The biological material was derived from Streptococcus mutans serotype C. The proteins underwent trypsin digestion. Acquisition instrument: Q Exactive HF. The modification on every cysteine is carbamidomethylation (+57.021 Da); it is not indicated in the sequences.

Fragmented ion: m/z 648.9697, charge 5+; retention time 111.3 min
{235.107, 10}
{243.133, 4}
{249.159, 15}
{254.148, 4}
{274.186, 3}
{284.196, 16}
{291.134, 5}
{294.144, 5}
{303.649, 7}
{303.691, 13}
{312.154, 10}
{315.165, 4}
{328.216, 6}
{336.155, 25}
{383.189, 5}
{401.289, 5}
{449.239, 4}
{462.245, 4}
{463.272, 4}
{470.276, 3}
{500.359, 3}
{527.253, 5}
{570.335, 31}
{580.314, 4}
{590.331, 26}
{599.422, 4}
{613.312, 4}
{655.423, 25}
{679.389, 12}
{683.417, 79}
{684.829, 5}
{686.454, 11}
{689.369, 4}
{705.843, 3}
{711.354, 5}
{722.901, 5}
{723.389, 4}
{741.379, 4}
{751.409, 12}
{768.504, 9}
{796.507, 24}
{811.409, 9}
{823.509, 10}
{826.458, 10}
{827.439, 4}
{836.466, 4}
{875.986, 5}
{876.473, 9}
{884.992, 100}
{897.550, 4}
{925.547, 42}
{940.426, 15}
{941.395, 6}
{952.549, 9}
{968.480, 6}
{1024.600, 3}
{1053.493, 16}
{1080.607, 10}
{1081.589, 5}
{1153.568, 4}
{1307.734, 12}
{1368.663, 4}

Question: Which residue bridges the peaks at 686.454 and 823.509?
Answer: The gap is 137.055, which matches histidine (H), residue mass 137.059.

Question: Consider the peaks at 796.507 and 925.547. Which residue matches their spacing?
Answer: The gap amounts to 129.040; the matching residue is glutamate (E) at residue mass 129.043.

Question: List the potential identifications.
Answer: VRLSNLIEVTAYIPGIGHNLQEHSVVLIR [very high]

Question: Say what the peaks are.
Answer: 235.107 (internal-AY) | 243.133 (internal-IE) | 315.165 (internal-LSN) | 336.155 (internal-TAY) | 401.289 (y3+) | 449.239 (internal-TAYI) | 462.245 (internal-PGIGH) | 463.272 (b8++) | 500.359 (y4+) | 570.335 (b5+) | 590.331 (y16+++) | 599.422 (y5+) | 655.423 (a6+) | 683.417 (b6+) | 686.454 (y6+) | 722.901 (y12++) | 751.409 (y13++) | 768.504 (a7+) | 796.507 (b7+) | 823.509 (y7+) | 836.466 (y15++) | 875.986 (y16-H2O++) | 876.473 (y16-NH3++) | 884.992 (y16++) | 897.550 (a8+) | 925.547 (b8+) | 952.549 (y8+) | 1024.600 (b9+) | 1080.607 (y9+) | 1307.734 (y11+)